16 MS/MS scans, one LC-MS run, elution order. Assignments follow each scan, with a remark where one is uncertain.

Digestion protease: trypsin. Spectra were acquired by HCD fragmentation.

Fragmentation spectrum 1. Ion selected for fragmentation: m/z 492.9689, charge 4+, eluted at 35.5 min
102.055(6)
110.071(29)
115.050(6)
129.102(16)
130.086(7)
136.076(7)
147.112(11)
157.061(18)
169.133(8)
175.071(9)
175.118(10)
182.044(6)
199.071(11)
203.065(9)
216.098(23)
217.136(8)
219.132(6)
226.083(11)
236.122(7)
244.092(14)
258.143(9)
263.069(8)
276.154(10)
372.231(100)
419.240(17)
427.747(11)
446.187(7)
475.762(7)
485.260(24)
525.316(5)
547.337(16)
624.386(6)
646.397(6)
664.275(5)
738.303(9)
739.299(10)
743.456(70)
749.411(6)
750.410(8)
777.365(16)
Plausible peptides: {"SDTAGHDSANHVIDASDEK": "fairly confident"}
PTMs: none | Measured neutral mass: 1967.846 Da | Residues the ladder does not order: S1-D2, T3-V12, D14-D17
Assigned peaks: 102.055 immonium E | 110.071 immonium H | 129.102 y1-H2O | 130.086 y1-NH3 | 147.112 y1 | 175.071 a2 | 203.065 b2 | 258.143 y2-H2O | 276.154 y2 | 664.275 y6 | 777.365 y7

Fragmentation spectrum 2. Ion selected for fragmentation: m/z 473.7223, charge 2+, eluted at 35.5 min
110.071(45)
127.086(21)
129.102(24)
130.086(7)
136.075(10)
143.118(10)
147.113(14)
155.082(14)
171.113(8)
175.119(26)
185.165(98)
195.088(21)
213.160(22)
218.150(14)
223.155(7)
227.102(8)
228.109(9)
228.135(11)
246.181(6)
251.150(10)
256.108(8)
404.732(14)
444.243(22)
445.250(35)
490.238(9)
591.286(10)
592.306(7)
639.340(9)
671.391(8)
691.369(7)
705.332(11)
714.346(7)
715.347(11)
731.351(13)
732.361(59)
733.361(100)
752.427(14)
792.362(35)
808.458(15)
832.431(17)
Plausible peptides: {"GPSNTWER": "confident"}
PTMs: none | Measured neutral mass: 945.430 Da | Residues the ladder does not order: G1-P2, W6-E7
Assigned peaks: 127.086 a2 | 155.082 b2 | 175.119 y1 | 490.238 y3 | 591.286 y4 | 705.332 y5 | 792.362 y6

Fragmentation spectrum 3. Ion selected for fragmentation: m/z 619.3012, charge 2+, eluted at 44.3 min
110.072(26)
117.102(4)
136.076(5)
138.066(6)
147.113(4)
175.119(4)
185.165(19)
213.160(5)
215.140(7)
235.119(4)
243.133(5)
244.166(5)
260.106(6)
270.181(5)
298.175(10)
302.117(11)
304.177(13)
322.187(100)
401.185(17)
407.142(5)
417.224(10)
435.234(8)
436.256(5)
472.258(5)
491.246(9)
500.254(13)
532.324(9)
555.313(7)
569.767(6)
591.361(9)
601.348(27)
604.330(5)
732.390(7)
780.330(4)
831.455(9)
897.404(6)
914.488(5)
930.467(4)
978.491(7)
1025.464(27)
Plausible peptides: {"VC[+57.0215]M[+15.9949]VQISQEK": "fairly confident"}
PTMs: carbamidomethylation on C2 and oxidation on M3 | Measured neutral mass: 1236.588 Da | Residues the ladder does not order: S7-E9
Assigned peaks: 147.113 y1 | 260.106 b2 | 407.142 b3 | 491.246 y4 | 569.767 y9++ | 604.330 y5 | 732.390 y6 | 831.455 y7 | 914.488 y8-CH4SO | 978.491 y8

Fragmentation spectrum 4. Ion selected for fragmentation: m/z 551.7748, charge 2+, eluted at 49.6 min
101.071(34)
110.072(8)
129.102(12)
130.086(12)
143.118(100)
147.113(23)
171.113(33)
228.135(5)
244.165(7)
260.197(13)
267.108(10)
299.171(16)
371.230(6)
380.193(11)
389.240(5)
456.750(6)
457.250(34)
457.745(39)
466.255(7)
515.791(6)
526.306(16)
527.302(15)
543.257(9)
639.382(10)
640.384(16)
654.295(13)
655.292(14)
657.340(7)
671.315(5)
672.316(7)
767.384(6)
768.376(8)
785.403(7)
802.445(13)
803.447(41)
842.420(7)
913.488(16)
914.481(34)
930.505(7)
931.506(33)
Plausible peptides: {"AGDSDNVSLPK": "tentative"}
Measured neutral mass: 1101.535 Da
Assigned peaks: 101.071 a2 | 129.102 y1-H2O | 130.086 y1-NH3 | 147.113 y1 | 244.165 y2 | 543.257 parent-NH3++ | 639.382 y6-H2O | 842.420 y8-NH3

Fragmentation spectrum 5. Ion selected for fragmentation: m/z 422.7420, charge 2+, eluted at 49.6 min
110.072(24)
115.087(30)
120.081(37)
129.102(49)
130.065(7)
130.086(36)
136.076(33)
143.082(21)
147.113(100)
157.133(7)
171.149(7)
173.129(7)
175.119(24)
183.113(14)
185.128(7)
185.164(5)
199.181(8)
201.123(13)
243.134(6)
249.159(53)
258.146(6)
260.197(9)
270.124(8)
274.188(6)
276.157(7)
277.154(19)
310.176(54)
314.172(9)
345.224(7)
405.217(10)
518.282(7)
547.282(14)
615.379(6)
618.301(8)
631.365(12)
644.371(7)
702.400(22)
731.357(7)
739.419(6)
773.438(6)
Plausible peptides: {"AAALELEK": "confident"}
PTMs: none | Measured neutral mass: 843.469 Da | Residues the ladder does not order: E5-L6
Assigned peaks: 115.087 a2 | 129.102 y1-H2O | 130.086 y1-NH3 | 143.082 b2 | 147.113 y1 | 258.146 y2-H2O | 276.157 y2 | 314.172 int(ALE) | 518.282 y4 | 631.365 y5 | 702.400 y6 | 773.438 y7

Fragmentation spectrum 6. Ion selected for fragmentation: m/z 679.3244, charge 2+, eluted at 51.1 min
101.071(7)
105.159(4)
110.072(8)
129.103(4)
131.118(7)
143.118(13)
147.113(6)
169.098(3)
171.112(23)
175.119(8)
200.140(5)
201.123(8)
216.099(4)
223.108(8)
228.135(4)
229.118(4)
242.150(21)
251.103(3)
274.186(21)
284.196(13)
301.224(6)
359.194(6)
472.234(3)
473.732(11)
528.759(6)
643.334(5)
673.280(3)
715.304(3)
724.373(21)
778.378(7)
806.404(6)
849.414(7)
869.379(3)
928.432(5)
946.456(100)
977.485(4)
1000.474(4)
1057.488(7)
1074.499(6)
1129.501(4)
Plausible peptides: {"DLEGHYVNAPDK": "fairly confident"}
PTMs: none | Measured neutral mass: 1356.634 Da | Residues the ladder does not order: D1-L2, V7-N8, P10-D11
Assigned peaks: 110.072 immonium H | 129.103 y1-H2O | 147.113 y1 | 201.123 a2 | 229.118 b2 | 359.194 y3 | 472.234 y8++ | 643.334 y6 | 715.304 b6 | 806.404 y7 | 928.432 b8 | 1000.474 y9

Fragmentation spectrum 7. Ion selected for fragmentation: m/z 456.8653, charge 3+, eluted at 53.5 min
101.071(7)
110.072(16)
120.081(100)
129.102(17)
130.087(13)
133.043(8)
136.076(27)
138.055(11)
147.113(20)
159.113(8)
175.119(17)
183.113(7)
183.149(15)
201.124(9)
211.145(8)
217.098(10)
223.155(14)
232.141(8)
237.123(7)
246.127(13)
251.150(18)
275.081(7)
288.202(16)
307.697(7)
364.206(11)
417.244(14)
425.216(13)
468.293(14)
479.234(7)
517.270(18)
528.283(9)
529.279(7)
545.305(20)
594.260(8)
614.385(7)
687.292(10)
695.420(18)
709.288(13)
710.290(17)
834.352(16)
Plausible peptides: {"FNC[+57.0215]LFC[+57.0215]NHEK": "fairly confident"}
PTMs: carbamidomethylation on C3 and carbamidomethylation on C6 | Measured neutral mass: 1367.574 Da | Residues the ladder does not order: F1-L4, C6-E9
Assigned peaks: 110.072 immonium H | 120.081 immonium F | 129.102 y1-H2O | 130.087 y1-NH3 | 133.043 immonium C(cam) | 147.113 y1 | 687.292 y5 | 834.352 y6

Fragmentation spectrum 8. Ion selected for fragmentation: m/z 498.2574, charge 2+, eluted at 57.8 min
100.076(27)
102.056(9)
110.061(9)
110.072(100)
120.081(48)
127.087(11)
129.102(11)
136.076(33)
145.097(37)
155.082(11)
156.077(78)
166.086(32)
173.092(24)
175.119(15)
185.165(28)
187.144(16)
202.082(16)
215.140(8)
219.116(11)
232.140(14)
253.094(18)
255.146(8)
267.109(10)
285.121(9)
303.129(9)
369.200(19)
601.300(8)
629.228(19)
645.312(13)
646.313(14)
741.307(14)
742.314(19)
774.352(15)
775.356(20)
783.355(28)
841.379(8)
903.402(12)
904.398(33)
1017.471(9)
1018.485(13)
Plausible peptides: {"VLGTSDFEK": "tentative"}
Measured neutral mass: 994.500 Da
Assigned peaks: 102.056 immonium E | 120.081 immonium F | 129.102 y1-H2O | 185.165 a2 | 783.355 y7

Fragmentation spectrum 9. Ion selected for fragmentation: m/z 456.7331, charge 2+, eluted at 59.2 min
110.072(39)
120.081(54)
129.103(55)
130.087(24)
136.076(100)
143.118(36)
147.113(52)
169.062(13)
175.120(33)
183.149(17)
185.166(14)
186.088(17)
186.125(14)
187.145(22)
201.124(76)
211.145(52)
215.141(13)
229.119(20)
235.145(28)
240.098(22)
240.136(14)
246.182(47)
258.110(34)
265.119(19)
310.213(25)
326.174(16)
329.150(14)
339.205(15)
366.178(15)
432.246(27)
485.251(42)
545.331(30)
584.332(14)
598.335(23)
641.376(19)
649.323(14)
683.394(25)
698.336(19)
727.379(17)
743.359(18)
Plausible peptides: {"ANEIYFR": "confident"}
PTMs: none | Taxon: Candida albicans | Measured neutral mass: 911.452 Da | Residues the ladder does not order: A1-N2, Y5-F6
Assigned peaks: 120.081 immonium F | 136.076 immonium Y | 169.062 b2-NH3 | 175.120 y1 | 186.088 b2 | 485.251 y3 | 598.335 y4 | 727.379 y5

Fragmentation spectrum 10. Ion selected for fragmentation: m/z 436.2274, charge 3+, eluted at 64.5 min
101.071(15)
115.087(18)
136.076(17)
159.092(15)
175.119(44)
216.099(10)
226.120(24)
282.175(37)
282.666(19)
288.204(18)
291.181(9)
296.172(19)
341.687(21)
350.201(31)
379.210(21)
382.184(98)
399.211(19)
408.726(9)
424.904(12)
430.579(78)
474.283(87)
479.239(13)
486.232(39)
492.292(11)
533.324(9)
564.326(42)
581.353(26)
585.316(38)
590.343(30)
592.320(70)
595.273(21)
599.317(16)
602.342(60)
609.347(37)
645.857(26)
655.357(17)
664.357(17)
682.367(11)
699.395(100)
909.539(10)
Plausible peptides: {"REAEILGDEFK": "fairly confident"}
PTMs: none | Measured neutral mass: 1305.660 Da | Residues the ladder does not order: R1-E4, G7-K11
Assigned peaks: 486.232 b4 | 595.273 y5 | 599.317 b5

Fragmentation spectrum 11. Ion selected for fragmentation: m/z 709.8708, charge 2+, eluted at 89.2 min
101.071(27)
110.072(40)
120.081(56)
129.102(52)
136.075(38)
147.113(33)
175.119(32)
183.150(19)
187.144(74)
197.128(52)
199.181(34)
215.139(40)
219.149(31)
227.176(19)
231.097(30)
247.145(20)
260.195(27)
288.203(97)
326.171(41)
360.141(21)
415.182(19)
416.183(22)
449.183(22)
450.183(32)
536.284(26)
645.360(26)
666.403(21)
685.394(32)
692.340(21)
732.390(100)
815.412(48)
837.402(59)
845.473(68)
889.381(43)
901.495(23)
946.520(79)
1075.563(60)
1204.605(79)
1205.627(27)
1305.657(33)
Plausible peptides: {"ITEETLSEIDLR": "confident"}
PTMs: none | Measured neutral mass: 1417.727 Da | Residues the ladder does not order: E8-D10
Assigned peaks: 175.119 y1 | 187.144 a2 | 197.128 b2-H2O | 215.139 b2 | 231.097 int(TE) | 288.203 y2 | 326.171 b3-H2O | 360.141 int(TEE) | 645.360 y5 | 732.390 y6 | 845.473 y7 | 946.520 y8 | 1075.563 y9 | 1204.605 y10 | 1305.657 y11

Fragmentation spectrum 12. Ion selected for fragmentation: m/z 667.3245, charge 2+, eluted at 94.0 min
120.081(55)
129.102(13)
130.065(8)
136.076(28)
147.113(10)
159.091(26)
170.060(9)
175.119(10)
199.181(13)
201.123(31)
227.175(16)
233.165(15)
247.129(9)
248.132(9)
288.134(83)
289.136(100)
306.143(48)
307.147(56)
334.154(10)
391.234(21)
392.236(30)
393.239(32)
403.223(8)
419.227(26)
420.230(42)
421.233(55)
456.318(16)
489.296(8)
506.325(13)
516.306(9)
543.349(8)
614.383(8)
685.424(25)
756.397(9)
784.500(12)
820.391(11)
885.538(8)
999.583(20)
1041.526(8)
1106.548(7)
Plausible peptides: {"DIGDLGEIAM[+15.9949]GAR": "tentative"}
Measured neutral mass: 1332.634 Da
Assigned peaks: 175.119 y1 | 201.123 a2 | 756.397 y8-CH4SO | 820.391 y8 | 1041.526 y11-CH4SO

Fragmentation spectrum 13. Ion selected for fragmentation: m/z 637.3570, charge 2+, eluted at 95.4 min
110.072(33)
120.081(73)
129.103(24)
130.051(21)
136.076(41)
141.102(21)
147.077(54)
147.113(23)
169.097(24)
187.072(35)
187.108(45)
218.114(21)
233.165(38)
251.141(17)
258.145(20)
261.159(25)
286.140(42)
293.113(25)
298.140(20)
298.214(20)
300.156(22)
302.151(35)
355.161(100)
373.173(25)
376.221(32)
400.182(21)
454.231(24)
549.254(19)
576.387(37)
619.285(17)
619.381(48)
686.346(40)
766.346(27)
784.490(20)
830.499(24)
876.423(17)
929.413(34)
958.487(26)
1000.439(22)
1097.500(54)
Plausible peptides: {"DSLQELLVTQK": "leaning"}
Measured neutral mass: 1272.699 Da
Assigned peaks: 129.103 y1-H2O | 147.113 y1 | 258.145 y2-NH3 | 298.140 b3-H2O | 376.221 y3 | 686.346 b6 | 830.499 y7

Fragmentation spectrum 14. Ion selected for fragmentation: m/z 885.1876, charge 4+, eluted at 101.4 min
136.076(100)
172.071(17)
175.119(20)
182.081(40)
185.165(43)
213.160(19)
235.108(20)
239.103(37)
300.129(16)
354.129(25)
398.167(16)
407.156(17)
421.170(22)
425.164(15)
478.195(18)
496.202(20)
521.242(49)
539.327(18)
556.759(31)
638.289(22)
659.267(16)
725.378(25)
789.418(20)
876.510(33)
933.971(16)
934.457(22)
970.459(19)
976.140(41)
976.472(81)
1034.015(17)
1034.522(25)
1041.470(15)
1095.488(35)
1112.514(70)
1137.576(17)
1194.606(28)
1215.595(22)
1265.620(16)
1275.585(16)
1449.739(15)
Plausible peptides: {"LVGNLDPNADVDTFTVC[+57.0215]EKPGQGIHAVSELADR": "fairly confident"}
PTMs: carbamidomethylation on C17 | Measured neutral mass: 3536.721 Da | Residues the ladder does not order: L1-V2, G3-D6, P7-V11, D12-F14, T15-V16, C17-K19, P20-A26, V27-D32
Assigned peaks: 175.119 y1 | 185.165 a2 | 213.160 b2 | 398.167 int(DPNA) | 725.378 y14++ | 789.418 y7 | 933.971 y17++ | 976.140 y27+++ | 976.472 y27+++ 13C | 1034.015 y19++ | 1034.522 y19++ 13C | 1215.595 y22++ | 1449.739 y14

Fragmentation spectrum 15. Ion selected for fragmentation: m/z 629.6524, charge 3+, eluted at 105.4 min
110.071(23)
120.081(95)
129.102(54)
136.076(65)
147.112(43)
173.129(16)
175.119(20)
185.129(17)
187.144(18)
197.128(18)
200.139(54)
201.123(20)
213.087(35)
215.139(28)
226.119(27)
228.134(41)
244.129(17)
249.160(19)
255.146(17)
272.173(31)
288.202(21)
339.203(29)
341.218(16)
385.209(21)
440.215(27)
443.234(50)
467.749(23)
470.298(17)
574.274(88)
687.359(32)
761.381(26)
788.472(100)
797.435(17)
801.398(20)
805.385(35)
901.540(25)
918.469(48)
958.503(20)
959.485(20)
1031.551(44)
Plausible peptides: {"YIQENIPDLNIMGNPR": "fairly confident"}
PTMs: none | Measured neutral mass: 1885.935 Da | Residues the ladder does not order: Y1-I6, P7-L9, G13-N14
Assigned peaks: 136.076 immonium Y | 175.119 y1 | 249.160 a2 | 255.146 y2-NH3 | 272.173 y2 | 341.218 int(LNI) | 440.215 int(NIPD) | 443.234 y4 | 574.274 y5 | 687.359 y6 | 761.381 b6 | 801.398 y7

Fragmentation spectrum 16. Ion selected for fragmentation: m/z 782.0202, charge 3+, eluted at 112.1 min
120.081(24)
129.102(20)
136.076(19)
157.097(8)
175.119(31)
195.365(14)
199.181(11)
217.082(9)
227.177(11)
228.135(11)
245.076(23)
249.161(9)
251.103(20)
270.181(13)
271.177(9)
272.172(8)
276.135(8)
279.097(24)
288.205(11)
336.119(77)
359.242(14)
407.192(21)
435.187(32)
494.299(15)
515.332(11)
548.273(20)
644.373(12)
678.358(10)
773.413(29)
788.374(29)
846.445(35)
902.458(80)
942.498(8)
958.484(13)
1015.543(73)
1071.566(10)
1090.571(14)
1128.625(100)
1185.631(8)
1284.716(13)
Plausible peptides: {"DEIYESLESSEDTPAFNEIR": "fairly confident"}
PTMs: none | Measured neutral mass: 2343.039 Da | Residues the ladder does not order: D1-E2, I3-T13, P14-A15, F16-E18
Assigned peaks: 120.081 immonium F | 136.076 immonium Y | 175.119 y1 | 217.082 a2 | 245.076 b2 | 271.177 y2-NH3 | 288.205 y2 | 678.358 y5 | 846.445 y7